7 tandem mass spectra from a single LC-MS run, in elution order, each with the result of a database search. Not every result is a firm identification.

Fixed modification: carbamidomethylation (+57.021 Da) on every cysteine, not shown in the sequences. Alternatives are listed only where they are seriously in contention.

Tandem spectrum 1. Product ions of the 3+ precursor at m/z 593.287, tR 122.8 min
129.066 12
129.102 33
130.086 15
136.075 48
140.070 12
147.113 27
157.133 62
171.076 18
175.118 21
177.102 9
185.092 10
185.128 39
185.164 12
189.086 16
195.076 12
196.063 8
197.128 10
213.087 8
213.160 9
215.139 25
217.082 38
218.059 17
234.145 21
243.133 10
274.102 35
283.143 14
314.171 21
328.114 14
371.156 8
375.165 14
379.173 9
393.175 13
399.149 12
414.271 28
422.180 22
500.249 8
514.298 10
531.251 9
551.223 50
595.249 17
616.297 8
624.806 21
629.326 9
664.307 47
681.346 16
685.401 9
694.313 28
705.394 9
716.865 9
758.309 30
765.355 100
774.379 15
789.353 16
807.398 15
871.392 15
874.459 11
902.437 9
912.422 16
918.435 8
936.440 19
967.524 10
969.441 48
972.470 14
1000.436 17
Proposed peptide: ETDAIQRTEELEESK (confidence 0.90)
Peaks accounted for:
129.066 12 ?
129.102 33 y1-H2O
130.086 15 y1-NH3
136.075 48 ?
140.070 12 ?
147.113 27 y1
157.133 62 ?
171.076 18 ?
175.118 21 ?
177.102 9 ?
185.092 10 ?
185.128 39 ?
185.164 12 ?
189.086 16 ?
195.076 12 ?
196.063 8 ?
197.128 10 ?
213.087 8 b2-H2O
213.160 9 ?
215.139 25 ?
217.082 38 ?
218.059 17 ?
234.145 21 y2
243.133 10 ?
274.102 35 ?
283.143 14 ?
314.171 21 ?
328.114 14 b3-H2O
371.156 8 ?
375.165 14 ?
379.173 9 ?
393.175 13 ?
399.149 12 b4-H2O
414.271 28 ?
422.180 22 ?
500.249 8 ?
514.298 10 ?
531.251 9 ?
551.223 50 ?
595.249 17 ?
616.297 8 y10-NH3²⁺
624.806 21 y10²⁺
629.326 9 ?
664.307 47 ?
681.346 16 y11²⁺
685.401 9 ?
694.313 28 ?
705.394 9 ?
716.865 9 y12²⁺
758.309 30 ?
765.355 100 ?
774.379 15 y13²⁺
789.353 16 ?
807.398 15 ?
871.392 15 ?
874.459 11 ?
902.437 9 ?
912.422 16 ?
918.435 8 ?
936.440 19 ?
967.524 10 ?
969.441 48 ?
972.470 14 ?
1000.436 17 ?

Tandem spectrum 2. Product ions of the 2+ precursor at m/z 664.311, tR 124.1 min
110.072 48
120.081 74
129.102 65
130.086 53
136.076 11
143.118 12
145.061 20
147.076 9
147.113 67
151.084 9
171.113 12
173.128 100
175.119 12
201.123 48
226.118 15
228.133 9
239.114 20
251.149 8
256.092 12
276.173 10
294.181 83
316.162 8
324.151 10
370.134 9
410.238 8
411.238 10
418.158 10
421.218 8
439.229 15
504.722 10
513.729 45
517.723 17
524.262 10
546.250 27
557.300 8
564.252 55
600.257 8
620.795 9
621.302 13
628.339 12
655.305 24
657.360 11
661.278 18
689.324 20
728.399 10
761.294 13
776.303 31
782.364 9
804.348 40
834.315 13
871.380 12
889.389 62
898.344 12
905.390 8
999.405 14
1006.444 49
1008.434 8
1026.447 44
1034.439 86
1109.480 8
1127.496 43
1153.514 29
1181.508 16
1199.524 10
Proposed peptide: SLTHLDDTEFK + a sodium ion in place of a proton (+21.982 Da) (site open) (confidence 0.90)
Peaks accounted for:
110.072 48 H immonium
120.081 74 F immonium
129.102 65 y1-H2O
130.086 53 y1-NH3
136.076 11 ?
143.118 12 ?
145.061 20 ?
147.076 9 ?
147.113 67 y1
151.084 9 ?
171.113 12 ?
173.128 100 a2
175.119 12 ?
201.123 48 b2
226.118 15 ?
228.133 9 ?
239.114 20 internal TH
251.149 8 internal HL
256.092 12 ?
276.173 10 ?
294.181 83 y2
316.162 8 ?
324.151 10 ?
370.134 9 ?
410.238 8 ?
411.238 10 a4
418.158 10 ?
421.218 8 b4-H2O
439.229 15 b4
504.722 10 y8-H2O²⁺
513.729 45 y8²⁺
517.723 17 b9²⁺
524.262 10 ?
546.250 27 ?
557.300 8 ?
564.252 55 y9²⁺
600.257 8 ?
620.795 9 y10²⁺
621.302 13 y10²⁺ 13C
628.339 12 ?
655.305 24 precursor-H2O²⁺
657.360 11 ?
661.278 18 ?
689.324 20 b6
728.399 10 ?
761.294 13 ?
776.303 31 y6
782.364 9 ?
804.348 40 b7
834.315 13 ?
871.380 12 y7-H2O
889.389 62 y7
898.344 12 ?
905.390 8 b8
999.405 14 ?
1006.444 49 a9
1008.434 8 y8-H2O
1026.447 44 y8
1034.439 86 b9
1109.480 8 y9-H2O
1127.496 43 y9
1153.514 29 a10
1181.508 16 b10
1199.524 10 ?

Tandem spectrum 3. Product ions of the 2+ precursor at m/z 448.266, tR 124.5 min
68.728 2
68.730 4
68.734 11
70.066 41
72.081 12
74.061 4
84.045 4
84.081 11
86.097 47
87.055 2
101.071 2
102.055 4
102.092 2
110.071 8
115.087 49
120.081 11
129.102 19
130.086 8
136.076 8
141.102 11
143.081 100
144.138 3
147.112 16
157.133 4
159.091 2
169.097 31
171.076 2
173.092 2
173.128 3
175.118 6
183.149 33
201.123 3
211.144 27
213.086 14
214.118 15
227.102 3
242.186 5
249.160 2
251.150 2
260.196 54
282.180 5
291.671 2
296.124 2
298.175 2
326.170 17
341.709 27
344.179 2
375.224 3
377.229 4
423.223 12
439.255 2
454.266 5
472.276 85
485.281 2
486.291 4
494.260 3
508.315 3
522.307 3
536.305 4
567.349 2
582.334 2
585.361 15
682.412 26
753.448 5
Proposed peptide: AAAPLPDLK (confidence 0.99)
Peaks accounted for:
68.728 2 ?
68.730 4 ?
68.734 11 ?
70.066 41 P immonium
72.081 12 ?
74.061 4 ?
84.045 4 ?
84.081 11 K-NH3 immonium
86.097 47 L/I immonium
87.055 2 ?
101.071 2 ?
102.055 4 ?
102.092 2 ?
110.071 8 ?
115.087 49 a2
120.081 11 ?
129.102 19 y1-H2O
130.086 8 y1-NH3
136.076 8 ?
141.102 11 internal AP-CO
143.081 100 b2
144.138 3 ?
147.112 16 y1
157.133 4 ?
159.091 2 ?
169.097 31 internal AP
171.076 2 ?
173.092 2 ?
173.128 3 ?
175.118 6 ?
183.149 33 internal PL-CO
201.123 3 ?
211.144 27 internal PL
213.086 14 internal PD
214.118 15 b3
227.102 3 ?
242.186 5 y2-H2O
249.160 2 ?
251.150 2 ?
260.196 54 y2
282.180 5 internal APL
291.671 2 ?
296.124 2 ?
298.175 2 ?
326.170 17 internal LPD
341.709 27 y6²⁺
344.179 2 ?
375.224 3 y3
377.229 4 y7²⁺
423.223 12 internal PLPD
439.255 2 internal LPDL
454.266 5 y4-H2O
472.276 85 y4
485.281 2 ?
486.291 4 ?
494.260 3 ?
508.315 3 ?
522.307 3 ?
536.305 4 internal PLPDL
567.349 2 y5-H2O
582.334 2 ?
585.361 15 y5
682.412 26 y6
753.448 5 y7

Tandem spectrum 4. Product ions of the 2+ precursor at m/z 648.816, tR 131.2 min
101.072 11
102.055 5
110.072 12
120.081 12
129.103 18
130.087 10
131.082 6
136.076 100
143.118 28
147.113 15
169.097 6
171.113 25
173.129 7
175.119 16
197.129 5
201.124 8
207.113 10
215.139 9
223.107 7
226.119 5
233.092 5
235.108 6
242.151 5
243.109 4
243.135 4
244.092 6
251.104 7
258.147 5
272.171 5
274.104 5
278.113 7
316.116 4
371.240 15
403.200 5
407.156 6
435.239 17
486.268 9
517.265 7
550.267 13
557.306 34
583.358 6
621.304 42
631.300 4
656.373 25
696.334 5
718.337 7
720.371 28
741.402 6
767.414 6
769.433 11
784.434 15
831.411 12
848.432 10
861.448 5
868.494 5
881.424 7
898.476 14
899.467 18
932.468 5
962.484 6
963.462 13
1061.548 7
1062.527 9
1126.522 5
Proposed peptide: VAYN(deam)QVADIM(ox)R (confidence 0.98)
Peaks accounted for:
101.072 11 Q immonium
102.055 5 ?
110.072 12 ?
120.081 12 ?
129.103 18 ?
130.087 10 ?
131.082 6 ?
136.076 100 Y immonium
143.118 28 a2
147.113 15 ?
169.097 6 ?
171.113 25 b2
173.129 7 ?
175.119 16 y1
197.129 5 ?
201.124 8 ?
207.113 10 internal AY-CO
215.139 9 ?
223.107 7 ?
226.119 5 ?
233.092 5 ?
235.108 6 internal AY
242.151 5 ?
243.109 4 ?
243.135 4 ?
244.092 6 internal N(deam)Q
251.104 7 ?
258.147 5 ?
272.171 5 ?
274.104 5 ?
278.113 7 ?
316.116 4 ?
371.240 15 y3-CH4SO
403.200 5 ?
407.156 6 internal YN(deam)Q
435.239 17 y3
486.268 9 y4-CH4SO
517.265 7 ?
550.267 13 y4
557.306 34 y5-CH4SO
583.358 6 ?
621.304 42 y5
631.300 4 ?
656.373 25 y6-CH4SO
696.334 5 ?
718.337 7 ?
720.371 28 y6
741.402 6 ?
767.414 6 ?
769.433 11 ?
784.434 15 y7-CH4SO
831.411 12 y7-NH3
848.432 10 y7
861.448 5 ?
868.494 5 ?
881.424 7 ?
898.476 14 ?
899.467 18 ?
932.468 5 ?
962.484 6 ?
963.462 13 y8
1061.548 7 ?
1062.527 9 y9-CH4SO
1126.522 5 y9

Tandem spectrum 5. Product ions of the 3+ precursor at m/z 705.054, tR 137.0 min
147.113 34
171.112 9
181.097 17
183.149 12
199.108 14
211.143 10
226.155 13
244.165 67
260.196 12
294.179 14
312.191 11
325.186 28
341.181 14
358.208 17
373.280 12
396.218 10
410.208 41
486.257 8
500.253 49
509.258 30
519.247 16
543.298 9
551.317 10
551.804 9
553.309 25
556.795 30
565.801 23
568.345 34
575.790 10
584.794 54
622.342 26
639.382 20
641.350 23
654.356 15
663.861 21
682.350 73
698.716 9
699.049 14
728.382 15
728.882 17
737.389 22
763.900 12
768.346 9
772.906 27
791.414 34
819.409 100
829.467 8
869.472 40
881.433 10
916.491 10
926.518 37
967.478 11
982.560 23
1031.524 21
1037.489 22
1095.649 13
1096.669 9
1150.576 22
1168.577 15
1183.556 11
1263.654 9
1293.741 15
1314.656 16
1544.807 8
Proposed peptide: KLEADIKPLQEANGELSEK as its M+1 isotope (confidence 0.35)
Peaks accounted for:
147.113 34 y1
171.112 9 ?
181.097 17 ?
183.149 12 ?
199.108 14 ?
211.143 10 ?
226.155 13 ?
244.165 67 ?
260.196 12 ?
294.179 14 ?
312.191 11 ?
325.186 28 ?
341.181 14 ?
358.208 17 ?
373.280 12 ?
396.218 10 ?
410.208 41 ?
486.257 8 ?
500.253 49 ?
509.258 30 ?
519.247 16 ?
543.298 9 ?
551.317 10 ?
551.804 9 ?
553.309 25 ?
556.795 30 ?
565.801 23 ?
568.345 34 ?
575.790 10 ?
584.794 54 ?
622.342 26 ?
639.382 20 ?
641.350 23 ?
654.356 15 ?
663.861 21 ?
682.350 73 ?
698.716 9 precursor-H2O³⁺
699.049 14 precursor-NH3³⁺
728.382 15 ?
728.882 17 ?
737.389 22 ?
763.900 12 ?
768.346 9 ?
772.906 27 ?
791.414 34 ?
819.409 100 ?
829.467 8 ?
869.472 40 ?
881.433 10 ?
916.491 10 ?
926.518 37 ?
967.478 11 ?
982.560 23 ?
1031.524 21 ?
1037.489 22 ?
1095.649 13 ?
1096.669 9 ?
1150.576 22 ?
1168.577 15 ?
1183.556 11 ?
1263.654 9 ?
1293.741 15 ?
1314.656 16 y12
1544.807 8 ?

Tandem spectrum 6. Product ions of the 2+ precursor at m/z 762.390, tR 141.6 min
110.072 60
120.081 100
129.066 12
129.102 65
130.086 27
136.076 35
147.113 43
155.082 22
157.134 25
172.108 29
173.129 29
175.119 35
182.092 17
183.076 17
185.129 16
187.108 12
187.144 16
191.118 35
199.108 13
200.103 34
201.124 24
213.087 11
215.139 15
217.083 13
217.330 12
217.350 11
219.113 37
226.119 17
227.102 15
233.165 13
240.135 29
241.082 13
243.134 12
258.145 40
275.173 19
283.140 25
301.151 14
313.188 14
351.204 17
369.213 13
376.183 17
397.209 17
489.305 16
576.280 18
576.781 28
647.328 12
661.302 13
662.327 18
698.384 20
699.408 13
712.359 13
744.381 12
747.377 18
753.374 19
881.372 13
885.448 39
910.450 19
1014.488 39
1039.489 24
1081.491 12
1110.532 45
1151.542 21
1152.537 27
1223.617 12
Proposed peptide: VTGLHEGTEYIFR as its M+2 isotope (confidence 0.99)
Peaks accounted for:
110.072 60 H immonium
120.081 100 F immonium
129.066 12 ?
129.102 65 ?
130.086 27 ?
136.076 35 Y immonium
147.113 43 ?
155.082 22 ?
157.134 25 ?
172.108 29 ?
173.129 29 a2
175.119 35 y1
182.092 17 ?
183.076 17 ?
185.129 16 ?
187.108 12 ?
187.144 16 ?
191.118 35 ?
199.108 13 ?
200.103 34 ?
201.124 24 b2
213.087 11 ?
215.139 15 ?
217.083 13 ?
217.330 12 ?
217.350 11 ?
219.113 37 ?
226.119 17 ?
227.102 15 ?
233.165 13 ?
240.135 29 b3-H2O
241.082 13 ?
243.134 12 ?
258.145 40 b3
275.173 19 ?
283.140 25 ?
301.151 14 ?
313.188 14 ?
351.204 17 ?
369.213 13 ?
376.183 17 ?
397.209 17 ?
489.305 16 ?
576.280 18 y9²⁺
576.781 28 y9²⁺ 13C
647.328 12 ?
661.302 13 ?
662.327 18 ?
698.384 20 ?
699.408 13 ?
712.359 13 ?
744.381 12 ?
747.377 18 ?
753.374 19 ?
881.372 13 ?
885.448 39 y7
910.450 19 ?
1014.488 39 y8
1039.489 24 ?
1081.491 12 ?
1110.532 45 ?
1151.542 21 y9
1152.537 27 y9 13C
1223.617 12 ?

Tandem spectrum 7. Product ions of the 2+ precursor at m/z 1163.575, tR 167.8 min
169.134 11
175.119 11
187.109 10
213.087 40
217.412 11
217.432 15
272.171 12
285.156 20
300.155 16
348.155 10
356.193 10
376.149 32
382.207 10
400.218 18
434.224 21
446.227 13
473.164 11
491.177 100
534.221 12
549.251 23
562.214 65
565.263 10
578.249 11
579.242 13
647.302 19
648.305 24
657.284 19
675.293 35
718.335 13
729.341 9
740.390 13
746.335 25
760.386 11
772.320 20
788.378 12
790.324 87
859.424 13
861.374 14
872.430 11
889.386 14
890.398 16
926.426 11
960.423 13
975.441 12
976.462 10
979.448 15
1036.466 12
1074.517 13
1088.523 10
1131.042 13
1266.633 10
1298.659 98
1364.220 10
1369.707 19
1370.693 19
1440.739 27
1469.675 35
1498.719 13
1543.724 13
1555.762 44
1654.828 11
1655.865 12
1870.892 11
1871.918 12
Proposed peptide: AVN(deam)GLTDVDAAPLSEELETQPR (confidence 0.80); alternatively AVNGLTDVDAAPLSEELETQPR as its M+1 isotope (confidence 0.05)
Peaks accounted for, assuming the first:
169.134 11 ?
175.119 11 y1
187.109 10 ?
213.087 40 ?
217.412 11 ?
217.432 15 ?
272.171 12 y2
285.156 20 ?
300.155 16 ?
348.155 10 ?
356.193 10 ?
376.149 32 ?
382.207 10 ?
400.218 18 ?
434.224 21 ?
446.227 13 ?
473.164 11 ?
491.177 100 ?
534.221 12 ?
549.251 23 ?
562.214 65 ?
565.263 10 ?
578.249 11 ?
579.242 13 ?
647.302 19 ?
648.305 24 ?
657.284 19 ?
675.293 35 ?
718.335 13 ?
729.341 9 ?
740.390 13 ?
746.335 25 ?
760.386 11 ?
772.320 20 ?
788.378 12 ?
790.324 87 ?
859.424 13 ?
861.374 14 ?
872.430 11 ?
889.386 14 ?
890.398 16 ?
926.426 11 ?
960.423 13 ?
975.441 12 ?
976.462 10 ?
979.448 15 ?
1036.466 12 ?
1074.517 13 ?
1088.523 10 y9
1131.042 13 ?
1266.633 10 ?
1298.659 98 y11
1364.220 10 ?
1369.707 19 y12
1370.693 19 ?
1440.739 27 y13
1469.675 35 ?
1498.719 13 ?
1543.724 13 ?
1555.762 44 y14
1654.828 11 y15
1655.865 12 ?
1870.892 11 y17
1871.918 12 ?

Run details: Material from Danio rerio was analysed. Sample details: material: whole brain homogenate. The sample was digested using trypsin. Instrument | Q Exactive.